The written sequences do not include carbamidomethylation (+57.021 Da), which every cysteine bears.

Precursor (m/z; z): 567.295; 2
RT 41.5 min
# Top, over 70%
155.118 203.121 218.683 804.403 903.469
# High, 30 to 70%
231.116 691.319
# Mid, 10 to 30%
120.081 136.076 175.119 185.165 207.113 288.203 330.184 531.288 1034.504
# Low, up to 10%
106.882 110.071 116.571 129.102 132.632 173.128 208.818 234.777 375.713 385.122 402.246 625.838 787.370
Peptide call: VMVICENLR (confidence 99%)
PTMs: only the fixed ones | Matched intensity: 63% | Bonds covered: 8 of 8 | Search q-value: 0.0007 | Order not fixed by the main ion series: none
Ions assigned: 203.121 -> a2, 903.469 -> y7, 804.403 -> y6, 231.116 -> b2, 691.319 -> y5, 330.184 -> b3, 288.203 -> y2, 531.288 -> y4, 175.119 -> y1, 1034.504 -> y8, 402.246 -> y3, 787.370 -> y6-NH3

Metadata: Digestion of the proteins employed trypsin. Instrument: Q Exactive; fragmentation: HCD.